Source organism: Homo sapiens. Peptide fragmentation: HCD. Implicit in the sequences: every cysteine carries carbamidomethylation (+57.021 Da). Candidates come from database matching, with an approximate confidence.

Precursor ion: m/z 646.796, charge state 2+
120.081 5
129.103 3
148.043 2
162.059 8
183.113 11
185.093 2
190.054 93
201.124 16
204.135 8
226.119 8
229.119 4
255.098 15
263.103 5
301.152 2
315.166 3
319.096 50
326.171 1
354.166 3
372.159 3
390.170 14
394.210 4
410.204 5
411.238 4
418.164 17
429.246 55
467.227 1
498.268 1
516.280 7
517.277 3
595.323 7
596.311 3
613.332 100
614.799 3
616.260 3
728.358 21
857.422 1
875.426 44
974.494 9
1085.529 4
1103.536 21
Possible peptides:
1. [+42.0106]-M[+15.9949]EVFDPSPQGK (99%)
Mods: acetylation on the N-terminus and oxidation on M1 | Chemical formula: C56H85N13O20S | Calculated mass: 1291.5755 Da | Bonds covered: 8 of 10 | Source protein: Voltage-dependent L-type calcium channel subunit beta-1 (CACNB1, Q02641) | Taxon: Homo sapiens | Precursor neutral mass: 1291.577 Da
Labelled peaks: 120.081 -> immonium F, 129.103 -> y1-H2O, 162.059 -> a1, 185.093 -> int PS, 190.054 -> b1, 201.124 -> int EV-CO, 204.135 -> y2, 226.119 -> int PQ, 229.119 -> int EV, 255.098 -> b2-CH4SO, 263.103 -> int FD, 315.166 -> y3-NH3, 319.096 -> b2, 354.166 -> b3-CH4SO, 390.170 -> a3, 410.204 -> int PSPQ, 411.238 -> y4-H2O, 418.164 -> b3, 429.246 -> y4, 467.227 -> int PSPQG, 498.268 -> y5-H2O, 516.280 -> y5, 595.323 -> y6-H2O, 613.332 -> y6, 614.799 -> p-CH4SO++, 616.260 -> b5-CH4SO, 728.358 -> y7, 857.422 -> y8-H2O, 875.426 -> y8, 974.494 -> y9, 1085.529 -> y10-H2O, 1103.536 -> y10